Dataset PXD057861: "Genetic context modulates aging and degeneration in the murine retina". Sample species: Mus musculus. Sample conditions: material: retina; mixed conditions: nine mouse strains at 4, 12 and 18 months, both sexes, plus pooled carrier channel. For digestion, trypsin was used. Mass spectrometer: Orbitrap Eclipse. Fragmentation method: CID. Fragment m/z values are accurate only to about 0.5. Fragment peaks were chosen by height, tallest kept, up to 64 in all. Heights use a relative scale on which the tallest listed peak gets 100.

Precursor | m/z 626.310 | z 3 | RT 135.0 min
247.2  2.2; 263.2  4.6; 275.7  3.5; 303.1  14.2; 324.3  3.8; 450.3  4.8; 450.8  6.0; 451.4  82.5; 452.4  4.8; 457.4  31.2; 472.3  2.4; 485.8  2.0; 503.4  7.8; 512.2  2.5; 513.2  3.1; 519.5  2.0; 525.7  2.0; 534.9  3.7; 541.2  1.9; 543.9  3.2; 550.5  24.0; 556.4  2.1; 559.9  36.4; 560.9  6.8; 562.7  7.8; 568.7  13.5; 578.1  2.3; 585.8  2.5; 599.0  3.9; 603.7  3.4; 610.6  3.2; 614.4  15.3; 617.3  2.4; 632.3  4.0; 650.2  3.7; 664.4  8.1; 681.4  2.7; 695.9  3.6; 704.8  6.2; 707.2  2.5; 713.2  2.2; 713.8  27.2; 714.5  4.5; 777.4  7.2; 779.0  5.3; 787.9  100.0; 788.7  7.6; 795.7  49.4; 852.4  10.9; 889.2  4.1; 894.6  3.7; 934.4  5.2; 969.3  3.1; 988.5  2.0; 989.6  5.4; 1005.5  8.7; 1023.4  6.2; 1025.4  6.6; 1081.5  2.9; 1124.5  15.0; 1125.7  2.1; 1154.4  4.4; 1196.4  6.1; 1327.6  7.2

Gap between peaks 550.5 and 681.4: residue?
The spacing comes out at 130.9. That corresponds to methionine (M), residue mass 131.0.

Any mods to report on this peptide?
Yes. Modification list: acetylation on the N-terminus and a TMTpro tag on K14.

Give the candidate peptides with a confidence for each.
1. [Acetyl]-MEPSYGGGLFDMVK[TMTpro] (99%)

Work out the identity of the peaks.
  275.7 y(2)++
  303.1 b(2)
  451.4 y(1)
  452.4 y(1) iso1
  472.3 y(5)++
  550.5 y(2)
  585.8 y(8)++
  614.4 y(9)++
  632.3 b(5)-H2O
  650.2 b(5)
  664.4 b(12)++
  681.4 y(3)
  695.9 y(10)++
  707.2 b(6)
  713.8 b(13)++
  787.9 y(12)++
  852.4 y(13)++
  934.4 b(9)
  1081.5 b(10)
  1327.6 b(12)

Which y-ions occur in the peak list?
y1, y2, y3, y5, y8, y9, y10, y12 and y13.

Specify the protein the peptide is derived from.
Auxilin (Dnajc6, Q80TZ3), residues 39 to 52.

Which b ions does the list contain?
b2, b5, b6, b9, b10, b12 and b13.

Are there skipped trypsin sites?
Missed cleavages: none.